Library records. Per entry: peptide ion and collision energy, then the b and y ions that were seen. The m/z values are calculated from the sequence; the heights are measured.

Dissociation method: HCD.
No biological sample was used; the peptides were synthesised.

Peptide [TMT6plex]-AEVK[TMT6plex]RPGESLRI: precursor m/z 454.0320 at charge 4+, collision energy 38
132.102	8	y1
288.203	9	y2
301.207	27	b1
348.231	37	b5³⁺
386.222	8	y7²⁺
399.589	3	b7³⁺
401.287	6	y3
430.250	100	b2
442.603	34	b8³⁺
443.792	64	b4²⁺
461.959	12	y10³⁺
471.614	40	b9³⁺
488.319	33	y4
504.974	7	y11³⁺
509.308	44	b10³⁺
521.842	6	b5²⁺
529.318	17	b3
617.362	16	y5
674.383	28	y6
706.917	4	b9²⁺
771.436	62	y7

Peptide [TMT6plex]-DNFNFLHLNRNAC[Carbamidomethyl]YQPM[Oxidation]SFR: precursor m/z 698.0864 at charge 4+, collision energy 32
175.119	14	y1
322.187	3	y2
327.157	23	y5²⁺
345.197	7	b1
409.219	8	y3
459.240	24	b2
500.935	5	b10³⁺
538.949	4	b11³⁺
556.255	6	y4
559.285	33	b7²⁺
562.628	9	b12³⁺
603.947	31	y14³⁺
606.308	29	b3
615.827	9	b8²⁺
615.972	43	b13³⁺
641.642	3	y15³⁺
653.308	76	y5
670.326	25	b14³⁺
713.013	57	b15³⁺
720.351	100	b4
780.346	23	y12²⁺
781.366	16	y6
807.921	4	b11²⁺
836.888	52	y13²⁺
843.439	9	b12²⁺
867.420	68	b5
905.417	65	y14²⁺
923.454	14	b13²⁺
944.429	5	y7
961.959	12	y15²⁺
980.504	42	b6
1004.986	16	b14²⁺
1035.493	5	y16²⁺
1069.015	15	b15²⁺

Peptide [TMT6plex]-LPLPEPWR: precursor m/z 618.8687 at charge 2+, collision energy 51
175.119	100	y1
343.254	98	b1
361.198	8	y2
399.219	3	y6²⁺
440.307	28	b2
458.251	69	y3
553.391	54	b3
587.294	3	y4
684.346	15	y5
779.486	5	b5
797.430	3	y6
894.483	11	y7

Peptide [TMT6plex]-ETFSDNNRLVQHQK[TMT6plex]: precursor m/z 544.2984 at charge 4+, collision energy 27
252.671	12	y2²⁺
290.178	2	y5³⁺
321.200	55	y3²⁺
359.213	2	b1
376.276	75	y1
385.230	3	y4²⁺
434.764	2	y5²⁺
455.935	71	y9³⁺
460.260	6	b2
491.306	3	y6²⁺
494.278	2	y10³⁺
504.334	76	y2
523.288	5	y11³⁺
557.620	55	b12³⁺
597.291	11	b8²⁺
600.306	66	b13³⁺
605.994	5	y13³⁺
607.329	7	b3
626.378	3	y8²⁺
641.393	19	y3
653.833	13	b9²⁺
694.361	3	b4
703.367	41	b10²⁺
767.397	100	b11²⁺
784.429	3	y11²⁺
809.388	21	b5
835.926	25	b12²⁺

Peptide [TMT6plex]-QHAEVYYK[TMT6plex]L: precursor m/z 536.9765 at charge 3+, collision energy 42
132.102	2	y1
248.147	100	b2²⁺
283.666	61	b3²⁺
348.187	98	b4²⁺
358.229	48	b1
397.722	12	b5²⁺
489.360	39	y2
495.288	58	b2
566.325	16	b3
652.423	28	y3
695.367	23	b4
794.436	5	b5
815.486	15	y4
914.555	4	y5
957.499	1	b6
1043.597	1	y6

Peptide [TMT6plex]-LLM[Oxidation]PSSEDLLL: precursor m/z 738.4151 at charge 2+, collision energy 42
132.102	3	y1
245.186	11	y2
343.254	35	b1
456.338	87	b2
603.374	100	b3
787.459	8	b5
874.491	3	b6
1003.533	2	b7
1118.560	20	b8
1231.644	1	b9

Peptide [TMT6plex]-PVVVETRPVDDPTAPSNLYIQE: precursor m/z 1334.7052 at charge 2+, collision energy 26
276.119	18	y2
389.203	9	y3
426.291	18	b2
525.360	19	b3
624.428	18	b4
718.901	29	b11²⁺
753.471	21	b5
853.470	16	b14²⁺
963.478	51	y8
1010.620	20	b7
1034.515	12	y9
1059.076	37	b18²⁺
1140.607	63	b19²⁺
1197.149	81	b20²⁺
1232.616	100	y11
1261.179	34	b21²⁺
1321.768	47	b10
1347.643	12	y12
1436.795	92	b11
1705.932	9	b14

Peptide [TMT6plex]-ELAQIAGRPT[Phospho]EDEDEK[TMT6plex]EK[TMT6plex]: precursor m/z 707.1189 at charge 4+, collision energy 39
359.213	53	b1
376.276	50	y1
431.792	29	y3²⁺
472.297	29	b2
496.313	100	y4²⁺
505.318	18	y2
534.822	66	b8²⁺
543.334	40	b3
553.827	16	y5²⁺
583.348	6	b9²⁺
618.348	47	y6²⁺
671.393	76	b4
675.861	32	y7²⁺
738.376	4	b11²⁺
740.383	26	y8²⁺
784.477	24	b5
795.890	33	b12²⁺
855.514	14	b6
860.411	4	b13²⁺
912.535	7	b7

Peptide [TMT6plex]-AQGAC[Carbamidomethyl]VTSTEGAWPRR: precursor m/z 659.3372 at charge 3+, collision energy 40
175.119	100	y1
214.640	6	y3²⁺
301.207	22	b1
331.220	7	y2
371.709	21	y6²⁺
428.273	12	y3
429.266	11	b2
486.287	24	b3
530.270	5	y9²⁺
557.324	49	b4
580.794	4	y10²⁺
717.355	67	b5
742.411	13	y6
816.424	30	b6
838.402	6	y15²⁺
871.453	7	y7
901.446	11	b15²⁺
917.471	11	b7
972.501	6	y8
1004.503	9	b8
1059.533	8	y9
1160.581	19	y10

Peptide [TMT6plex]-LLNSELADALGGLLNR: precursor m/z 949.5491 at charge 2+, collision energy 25
175.119	13	y1
289.162	4	y2
343.254	34	b1
402.246	5	y3
456.338	26	b2
515.330	2	y4
570.381	14	b3
572.352	6	y5
629.373	13	y6
657.413	8	b4
742.457	6	y7
786.456	20	b5
813.494	100	y8
899.540	13	b6
928.521	21	y9
970.577	12	b7
999.558	15	y10
1085.604	76	b8
1112.642	16	y11
1269.725	12	b10
1326.747	4	b11
1328.717	11	y13
1442.760	17	y14
1555.844	19	y15
1723.979	6	b15

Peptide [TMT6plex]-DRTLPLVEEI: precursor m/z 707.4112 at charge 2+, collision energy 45
132.102	30	y1
261.145	2	y2
345.197	18	b1
406.745	100	b5²⁺
463.287	97	b6²⁺
501.298	13	b2
512.821	31	b7²⁺
577.343	29	b8²⁺
602.340	7	y5
641.864	5	b9²⁺
699.392	18	y6
715.430	14	b4
812.476	7	y7
925.567	29	b6
1024.635	5	b7
1069.625	2	y9
1153.678	4	b8

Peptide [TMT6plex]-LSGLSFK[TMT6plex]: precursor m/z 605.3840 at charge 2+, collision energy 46
343.254	84	b1
376.276	81	y1
430.286	57	b2
487.308	100	b3
523.344	49	y2
600.392	55	b4
610.376	57	y3
687.424	36	b5
723.460	8	y4
780.482	15	y5
834.492	5	b6
867.514	26	y6

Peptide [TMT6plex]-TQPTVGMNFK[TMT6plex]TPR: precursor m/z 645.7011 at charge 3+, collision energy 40
175.119	21	y1
272.172	31	y2
331.218	60	b1
365.742	3	y4²⁺
373.219	10	y3
439.276	5	y5²⁺
459.276	100	b2
496.298	3	y6²⁺
556.329	4	b3
561.818	4	y7²⁺
590.329	11	y8²⁺
639.863	8	y9²⁺
657.377	33	b4
690.387	6	y10²⁺
738.913	49	y11²⁺
756.445	13	b5
781.942	6	b10²⁺
802.943	6	y12²⁺
813.467	27	b6
832.466	3	b11²⁺
877.546	5	y5
944.507	6	b7
991.589	8	y6
1058.550	6	b8
1122.629	5	y7
1179.651	20	y8
1205.619	5	b9
1278.719	7	y9
1379.767	3	y10
1476.819	10	y11